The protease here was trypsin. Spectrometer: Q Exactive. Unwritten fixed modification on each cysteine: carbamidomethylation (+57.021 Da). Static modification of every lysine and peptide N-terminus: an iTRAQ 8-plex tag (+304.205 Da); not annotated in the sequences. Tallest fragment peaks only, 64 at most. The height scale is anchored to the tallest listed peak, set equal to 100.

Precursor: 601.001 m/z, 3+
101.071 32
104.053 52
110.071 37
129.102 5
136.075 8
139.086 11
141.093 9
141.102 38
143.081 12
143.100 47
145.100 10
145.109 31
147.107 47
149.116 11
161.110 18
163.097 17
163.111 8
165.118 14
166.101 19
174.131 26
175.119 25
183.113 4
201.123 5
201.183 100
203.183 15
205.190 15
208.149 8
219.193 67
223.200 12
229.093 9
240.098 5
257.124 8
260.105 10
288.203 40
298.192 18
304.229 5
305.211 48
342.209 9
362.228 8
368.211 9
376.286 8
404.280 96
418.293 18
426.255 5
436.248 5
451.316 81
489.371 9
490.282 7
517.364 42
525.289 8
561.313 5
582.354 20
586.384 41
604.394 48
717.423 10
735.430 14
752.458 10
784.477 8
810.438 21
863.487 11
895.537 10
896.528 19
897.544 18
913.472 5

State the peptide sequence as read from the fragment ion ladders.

The precursor at m/z 601.001 with charge 3+ has a neutral mass of 1799.981 Da.

y ladder from the C-terminus, baseline water + proton = 19.018:
y1 451.316: +432.298 = K(+304.21)
y2 582.354: +131.038 = M
y ion 810.438: +228.084 = maybe M + P, or N + N; order not shown
MH+ minus the last y ion: 990.55 = a stretch that the mass alone does not identify

b series from the N-terminal end, starting value H+ (1.007):
b1 404.280: +403.273 = V with the terminal +304.21
b2 517.364: +113.084 = L/I
b3 604.394: +87.030 = S
b4 735.430: +131.036 = M
b5 863.487: +128.057 = Q

From b 863.487, y 810.438 and the neutral mass: 128.07 = Q

What the steps support is VLSMQQ(228.084 Da)MK; they leave the rest open. Any L could be I.

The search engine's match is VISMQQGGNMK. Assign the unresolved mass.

- GGN: calculated 228.086, observed 228.084
Its calculated mass is 1799.985 Da, and the precursor gives 1799.981.

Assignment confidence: near certain, 99%
Interpreted peaks:
404.280: b1
451.316: y1
104.053: imm(M)
305.211: tag ion
604.394: b3
517.364: b2
586.384: b3-H2O
101.071: imm(Q)
810.438: y5
582.354: y2
735.430: b4
863.487: b5
717.423: b4-H2O
229.093: int(GGN)
489.371: a2
376.286: a1